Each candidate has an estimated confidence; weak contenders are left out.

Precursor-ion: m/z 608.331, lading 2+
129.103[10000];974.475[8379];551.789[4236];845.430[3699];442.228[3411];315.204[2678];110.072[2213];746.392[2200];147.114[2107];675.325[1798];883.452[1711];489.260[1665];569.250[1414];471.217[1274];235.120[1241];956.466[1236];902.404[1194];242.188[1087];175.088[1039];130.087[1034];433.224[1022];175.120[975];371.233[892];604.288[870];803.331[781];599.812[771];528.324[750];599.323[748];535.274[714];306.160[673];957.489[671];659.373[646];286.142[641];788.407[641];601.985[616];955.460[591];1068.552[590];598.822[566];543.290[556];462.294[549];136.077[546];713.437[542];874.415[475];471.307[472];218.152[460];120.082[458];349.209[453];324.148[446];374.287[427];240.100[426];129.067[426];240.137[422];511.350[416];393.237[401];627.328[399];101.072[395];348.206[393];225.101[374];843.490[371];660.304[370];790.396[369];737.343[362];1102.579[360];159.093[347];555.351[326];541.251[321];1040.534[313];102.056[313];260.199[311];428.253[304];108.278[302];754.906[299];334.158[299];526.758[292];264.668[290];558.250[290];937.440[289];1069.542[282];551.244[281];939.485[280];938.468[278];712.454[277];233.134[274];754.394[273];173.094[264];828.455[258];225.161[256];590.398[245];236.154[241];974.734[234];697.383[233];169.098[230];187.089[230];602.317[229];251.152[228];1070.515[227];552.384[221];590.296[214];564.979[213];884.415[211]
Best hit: IKEGLADWQR
Confidence in the match: confident
Modifications: none | Elemental formula: C54H86N16O16 | Source protein: Hydrogenase expression/formation protein HypD (DEACI_0829, A0A8S0XVB3) | Taxon: Acididesulfobacillus acetoxydans | Neutral mass: 1214.647 Da | Residues the ladder does not order: W8-Q9
Peak assignments: 101.072 = Q immonium; 102.056 = E immonium; 159.093 = W immonium; 175.120 = y1; 225.161 = b2-NH3; 242.188 = b2; 371.233 = b3; 428.253 = b4; 489.260 = y3; 551.789 = y9++; 599.323 = prec-H2O++; 604.288 = y4; 675.325 = y5; 788.407 = y6; 845.430 = y7; 956.466 = y8-H2O; 974.475 = y8; 1102.579 = y9

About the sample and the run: The biological source of the sample is Acididesulfobacillus acetoxydans. Proteolytic enzyme: trypsin. Recorded with HCD fragmentation (instrument: Orbitrap Exploris 480).